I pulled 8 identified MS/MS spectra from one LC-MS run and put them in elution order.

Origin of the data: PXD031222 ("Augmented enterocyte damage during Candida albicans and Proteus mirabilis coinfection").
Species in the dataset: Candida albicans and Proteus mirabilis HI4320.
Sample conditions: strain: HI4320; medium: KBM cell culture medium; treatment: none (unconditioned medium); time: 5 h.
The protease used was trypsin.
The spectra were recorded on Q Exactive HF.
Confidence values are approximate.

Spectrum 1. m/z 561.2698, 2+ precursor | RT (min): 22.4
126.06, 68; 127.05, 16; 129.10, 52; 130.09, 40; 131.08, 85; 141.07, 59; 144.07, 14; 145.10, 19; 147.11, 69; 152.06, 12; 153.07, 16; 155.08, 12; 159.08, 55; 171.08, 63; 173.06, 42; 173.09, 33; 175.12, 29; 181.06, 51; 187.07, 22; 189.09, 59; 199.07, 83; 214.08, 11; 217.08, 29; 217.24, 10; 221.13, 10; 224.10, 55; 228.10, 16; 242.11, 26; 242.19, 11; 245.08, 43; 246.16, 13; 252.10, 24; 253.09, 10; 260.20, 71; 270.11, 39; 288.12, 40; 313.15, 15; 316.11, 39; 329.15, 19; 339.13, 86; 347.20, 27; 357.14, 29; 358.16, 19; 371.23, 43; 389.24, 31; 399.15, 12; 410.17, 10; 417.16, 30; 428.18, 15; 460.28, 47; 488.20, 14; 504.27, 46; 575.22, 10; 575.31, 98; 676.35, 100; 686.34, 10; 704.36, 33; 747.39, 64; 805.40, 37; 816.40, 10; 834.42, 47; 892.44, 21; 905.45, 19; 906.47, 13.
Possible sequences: {"ESASATADELK": "almost certain"}
Matched intensity: 61%
Bond coverage: 9 of 10
Order not shown by the fragments: E1-S2
Peaks accounted for:
| m/z | ion |
|---|---|
| 147.11 | y1 |
| 260.20 | y2 |
| 389.24 | y3 |
| 504.27 | y4 |
| 575.31 | y5 |
| 676.35 | y6 |
| 747.39 | y7 |
| 834.42 | y8 |
| 217.08 | b2 |
| 288.12 | b3 |
| 129.10 | y1-H2O |
| 130.09 | y1-NH3 |
| 242.19 | y2-H2O |
| 371.23 | y3-H2O |
| 199.07 | b2-H2O |
| 270.11 | b3-H2O |
| 357.14 | b4-H2O |
| 428.18 | b5-H2O |
| 189.09 | a2 |
| 131.08 | int(SA-CO) |
| 141.07 | int(SA-H2O) |
| 145.10 | int(AT-CO) |
| 155.08 | int(AT-H2O) |
| 159.08 | int(SA) |
| 173.09 | int(AT) |
| 187.07 | int(AD) |
| 245.08 | int(DE) |
| 316.11 | int(ADE) |
| 417.16 | int(TADE) |

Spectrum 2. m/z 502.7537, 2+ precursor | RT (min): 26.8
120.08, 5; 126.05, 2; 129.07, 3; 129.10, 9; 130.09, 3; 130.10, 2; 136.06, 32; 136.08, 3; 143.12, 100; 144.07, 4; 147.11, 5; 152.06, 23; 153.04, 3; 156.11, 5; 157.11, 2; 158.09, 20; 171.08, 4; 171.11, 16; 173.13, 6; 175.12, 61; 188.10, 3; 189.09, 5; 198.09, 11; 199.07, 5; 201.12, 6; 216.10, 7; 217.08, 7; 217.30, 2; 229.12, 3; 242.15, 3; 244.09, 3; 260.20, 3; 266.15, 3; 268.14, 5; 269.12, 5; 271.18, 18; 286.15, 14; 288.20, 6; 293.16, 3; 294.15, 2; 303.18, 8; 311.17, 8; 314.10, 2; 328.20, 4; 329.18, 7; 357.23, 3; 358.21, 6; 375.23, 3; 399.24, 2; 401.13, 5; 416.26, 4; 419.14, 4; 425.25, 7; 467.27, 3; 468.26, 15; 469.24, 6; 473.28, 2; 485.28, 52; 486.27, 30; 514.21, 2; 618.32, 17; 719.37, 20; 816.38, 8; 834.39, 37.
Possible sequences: {"GIDTDSIQR": "almost certain"}
Matched intensity: 66%
Bond coverage: 6 of 8
Order not shown by the fragments: G1-I2, D5-S6
Peaks accounted for:
| m/z | ion |
|---|---|
| 175.12 | y1 |
| 303.18 | y2 |
| 416.26 | y3 |
| 618.32 | y5 |
| 719.37 | y6 |
| 834.39 | y7 |
| 171.11 | b2 |
| 157.11 | y1-H2O |
| 158.09 | y1-NH3 |
| 286.15 | y2-NH3 |
| 399.24 | y3-NH3 |
| 485.28 | y4-H2O |
| 486.27 | y4-NH3 |
| 816.38 | y7-H2O |
| 143.12 | a2 |
| 173.13 | int(SI-CO) |
| 189.09 | int(DT-CO) |
| 199.07 | int(DT-H2O) |
| 201.12 | int(SI) |
| 217.08 | int(DT) |
| 229.12 | int(ID) |
| 242.15 | int(IQ) |
| 311.17 | int(SIQ-H2O) |
| 329.18 | int(SIQ) |
| 419.14 | int(DTDS) |

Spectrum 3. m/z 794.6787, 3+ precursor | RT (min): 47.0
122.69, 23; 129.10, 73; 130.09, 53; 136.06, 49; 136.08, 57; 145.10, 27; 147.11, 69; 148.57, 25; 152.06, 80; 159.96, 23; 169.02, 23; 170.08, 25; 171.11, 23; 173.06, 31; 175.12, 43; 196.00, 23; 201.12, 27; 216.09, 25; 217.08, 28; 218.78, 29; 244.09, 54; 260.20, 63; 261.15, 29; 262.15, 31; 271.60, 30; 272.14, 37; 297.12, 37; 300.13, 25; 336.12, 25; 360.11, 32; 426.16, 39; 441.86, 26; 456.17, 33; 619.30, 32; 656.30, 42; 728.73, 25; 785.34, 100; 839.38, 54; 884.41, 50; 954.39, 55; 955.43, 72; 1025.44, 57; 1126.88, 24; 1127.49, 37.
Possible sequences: {"TPGREDEVAGDETADGYDEDIK": "almost certain"}
Matched intensity: 54%
Bond coverage: 11 of 21
Order not shown by the fragments: T1-D6, G10-D11, E12-T13, G16-Y17, D18-D20
Peaks accounted for:
| m/z | ion |
|---|---|
| 147.11 | y1 |
| 260.20 | y2 |
| 619.30 | y5 |
| 839.38 | y7 |
| 954.39 | y8 |
| 1025.44 | y9 |
| 656.30 | b6 |
| 785.34 | b7 |
| 884.41 | b8 |
| 955.43 | b9 |
| 1127.49 | b11 |
| 129.10 | y1-H2O |
| 130.09 | y1-NH3 |
| 171.11 | a2 |
| 173.06 | int(GD) |
| 244.09 | int(AGD) |
| 360.11 | int(DED) |
| 136.08 | imm Y |

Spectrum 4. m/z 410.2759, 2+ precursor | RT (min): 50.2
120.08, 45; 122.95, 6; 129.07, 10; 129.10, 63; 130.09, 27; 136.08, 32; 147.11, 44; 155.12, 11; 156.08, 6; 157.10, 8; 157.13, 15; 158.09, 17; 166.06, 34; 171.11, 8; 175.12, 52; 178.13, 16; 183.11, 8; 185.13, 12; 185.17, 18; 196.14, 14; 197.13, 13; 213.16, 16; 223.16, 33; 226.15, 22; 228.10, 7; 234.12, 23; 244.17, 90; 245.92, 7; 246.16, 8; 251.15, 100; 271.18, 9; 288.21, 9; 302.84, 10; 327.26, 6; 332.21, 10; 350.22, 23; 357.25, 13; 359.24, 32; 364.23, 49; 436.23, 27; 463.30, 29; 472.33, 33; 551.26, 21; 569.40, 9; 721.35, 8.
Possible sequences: {"LHLVLPK": "almost certain"}
Matched intensity: 48%
Bond coverage: 5 of 6
Order not shown by the fragments: L1-H2
Peaks accounted for:
| m/z | ion |
|---|---|
| 147.11 | y1 |
| 244.17 | y2 |
| 357.25 | y3 |
| 569.40 | y5 |
| 251.15 | b2 |
| 364.23 | b3 |
| 463.30 | b4 |
| 129.10 | y1-H2O |
| 130.09 | y1-NH3 |
| 226.15 | y2-H2O |
| 223.16 | a2 |
| 350.22 | int(HLV) |

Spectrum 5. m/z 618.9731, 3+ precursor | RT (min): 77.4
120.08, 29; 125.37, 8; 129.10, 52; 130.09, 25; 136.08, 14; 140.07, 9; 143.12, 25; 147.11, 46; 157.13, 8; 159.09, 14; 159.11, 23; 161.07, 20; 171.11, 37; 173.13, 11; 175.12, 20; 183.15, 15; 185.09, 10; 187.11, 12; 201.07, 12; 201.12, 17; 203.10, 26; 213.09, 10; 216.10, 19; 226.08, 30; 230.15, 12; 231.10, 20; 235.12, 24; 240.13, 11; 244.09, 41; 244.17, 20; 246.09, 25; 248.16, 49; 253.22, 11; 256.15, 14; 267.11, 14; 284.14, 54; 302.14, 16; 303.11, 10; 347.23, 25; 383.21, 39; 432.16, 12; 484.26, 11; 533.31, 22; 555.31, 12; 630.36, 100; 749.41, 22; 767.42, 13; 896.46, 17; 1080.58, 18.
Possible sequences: {"LGMNETEAIEHPWVTK": "almost certain"}
Matched intensity: 75%
Bond coverage: 9 of 15
Order not shown by the fragments: L1-G2, M3-E7, A8-I9
Peaks accounted for:
| m/z | ion |
|---|---|
| 147.11 | y1 |
| 248.16 | y2 |
| 347.23 | y3 |
| 533.31 | y4 |
| 630.36 | y5 |
| 767.42 | y6 |
| 896.46 | y7 |
| 1080.58 | y9 |
| 171.11 | b2 |
| 129.10 | y1-H2O |
| 130.09 | y1-NH3 |
| 230.15 | y2-H2O |
| 749.41 | y6-H2O |
| 284.14 | b3-H2O |
| 143.12 | a2 |
| 173.13 | int(VT-CO) |
| 201.12 | int(VT) |
| 203.10 | int(ET-CO) |
| 213.09 | int(ET-H2O) |
| 216.10 | int(NE-CO) |
| 226.08 | int(NE-H2O) |
| 231.10 | int(ET) |
| 235.12 | int(HP) |
| 244.09 | int(NE) |
| 246.09 | int(MN) |
| 267.11 | int(EH) |
| 303.11 | int(GMN) |
| 383.21 | int(PWV) |
| 484.26 | int(PWVT) |
| 159.09 | imm W |

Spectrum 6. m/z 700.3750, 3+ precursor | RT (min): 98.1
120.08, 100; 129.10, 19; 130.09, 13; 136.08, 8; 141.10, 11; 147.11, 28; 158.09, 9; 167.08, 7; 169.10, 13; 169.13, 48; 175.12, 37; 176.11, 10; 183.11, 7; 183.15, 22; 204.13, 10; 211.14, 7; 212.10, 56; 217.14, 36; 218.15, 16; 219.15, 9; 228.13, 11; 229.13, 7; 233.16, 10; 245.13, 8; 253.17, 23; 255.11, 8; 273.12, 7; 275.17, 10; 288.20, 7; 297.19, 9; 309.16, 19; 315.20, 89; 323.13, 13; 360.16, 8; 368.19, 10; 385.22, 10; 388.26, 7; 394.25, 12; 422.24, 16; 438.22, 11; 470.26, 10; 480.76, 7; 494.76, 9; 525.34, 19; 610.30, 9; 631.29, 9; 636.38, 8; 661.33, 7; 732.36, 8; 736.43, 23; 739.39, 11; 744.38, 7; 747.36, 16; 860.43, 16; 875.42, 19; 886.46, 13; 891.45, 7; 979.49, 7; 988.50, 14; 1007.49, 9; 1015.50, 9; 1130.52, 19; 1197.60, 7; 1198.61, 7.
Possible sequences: {"LMDLHHQLFVEPNPIPAK": "almost certain"}
Matched intensity: 56%
Bond coverage: 11 of 17
Order not shown by the fragments: L1-M2, L4-H5, F9-E11, P12-N13, P14-I15
Peaks accounted for:
| m/z | ion |
|---|---|
| 147.11 | y1 |
| 218.15 | y2 |
| 315.20 | y3 |
| 525.34 | y5 |
| 736.43 | y7 |
| 245.13 | b2 |
| 360.16 | b3 |
| 610.30 | b5 |
| 747.36 | b6 |
| 875.42 | b7 |
| 438.22 | b7++ |
| 988.50 | b8 |
| 494.76 | b8++ |
| 129.10 | y1-H2O |
| 130.09 | y1-NH3 |
| 297.19 | y3-H2O |
| 217.14 | a2 |
| 141.10 | int(PA-CO) |
| 169.10 | int(PA) |
| 183.15 | int(PI-CO) |
| 211.14 | int(PI) |
| 212.10 | int(PN) |
| 309.16 | int(PNP) |
| 120.08 | imm F |
Looks chimeric with: LRDEFAQFFAR, 2+, precursor 700.36. Ions: y1 175.12, b3 385.22, b5 661.33, b6 732.36, y6 739.39, b7 860.43, y7 886.46, b8 1007.49, y8 1015.50, y9 1130.52

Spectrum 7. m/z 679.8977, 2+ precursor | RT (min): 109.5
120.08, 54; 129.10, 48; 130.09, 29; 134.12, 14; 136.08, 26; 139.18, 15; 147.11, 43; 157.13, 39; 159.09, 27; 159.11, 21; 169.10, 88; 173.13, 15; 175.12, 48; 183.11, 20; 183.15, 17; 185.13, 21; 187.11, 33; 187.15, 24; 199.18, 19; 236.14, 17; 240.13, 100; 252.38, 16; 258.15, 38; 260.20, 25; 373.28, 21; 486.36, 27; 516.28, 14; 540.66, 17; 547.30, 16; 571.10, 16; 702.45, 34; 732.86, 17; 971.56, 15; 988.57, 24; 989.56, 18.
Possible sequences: {"VSAINTASELLLK": "almost certain"}
Matched intensity: 58%
Bond coverage: 8 of 12
Order not shown by the fragments: V1-S2, N5-A7, S8-E9
Peaks accounted for:
| m/z | ion |
|---|---|
| 147.11 | y1 |
| 260.20 | y2 |
| 373.28 | y3 |
| 486.36 | y4 |
| 702.45 | y6 |
| 988.57 | y9 |
| 187.11 | b2 |
| 258.15 | b3 |
| 129.10 | y1-H2O |
| 130.09 | y1-NH3 |
| 169.10 | b2-H2O |
| 240.13 | b3-H2O |
| 159.11 | a2 |
| 157.13 | int(AI-CO) |
| 185.13 | int(AI) |

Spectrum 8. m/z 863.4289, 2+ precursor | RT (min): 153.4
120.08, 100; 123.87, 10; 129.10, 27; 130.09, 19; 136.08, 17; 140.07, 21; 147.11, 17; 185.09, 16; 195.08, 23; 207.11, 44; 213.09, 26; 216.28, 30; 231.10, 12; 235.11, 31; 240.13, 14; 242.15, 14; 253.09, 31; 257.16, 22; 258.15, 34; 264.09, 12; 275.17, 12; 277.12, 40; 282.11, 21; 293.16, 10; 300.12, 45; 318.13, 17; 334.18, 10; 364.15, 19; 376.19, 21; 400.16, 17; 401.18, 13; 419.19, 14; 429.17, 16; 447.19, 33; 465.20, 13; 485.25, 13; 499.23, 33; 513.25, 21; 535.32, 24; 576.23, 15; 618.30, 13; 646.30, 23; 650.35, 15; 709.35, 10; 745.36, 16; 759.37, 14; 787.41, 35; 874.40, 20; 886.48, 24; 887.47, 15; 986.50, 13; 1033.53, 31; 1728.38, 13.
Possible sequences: {"ETSFEVFVHDFIQK": "almost certain"}
Matched intensity: 68%
Bond coverage: 10 of 13
Order not shown by the fragments: E1-T2, E5-V6, F11-I12
Peaks accounted for:
| m/z | ion |
|---|---|
| 147.11 | y1 |
| 275.17 | y2 |
| 535.32 | y4 |
| 650.35 | y5 |
| 787.41 | y6 |
| 886.48 | y7 |
| 1033.53 | y8 |
| 231.10 | b2 |
| 318.13 | b3 |
| 465.20 | b4 |
| 129.10 | y1-H2O |
| 130.09 | y1-NH3 |
| 257.16 | y2-H2O |
| 258.15 | y2-NH3 |
| 213.09 | b2-H2O |
| 300.12 | b3-H2O |
| 447.19 | b4-H2O |
| 576.23 | b5-H2O |
| 207.11 | int(SF-CO) |
| 235.11 | int(SF) |
| 242.15 | int(IQ) |
| 253.09 | int(HD) |
| 277.12 | int(FE) |
| 364.15 | int(SFE) |
| 376.19 | int(FEV) |
| 400.16 | int(HDF) |
| 499.23 | int(FVHD) |
| 513.25 | int(HDFI) |
| 120.08 | imm F |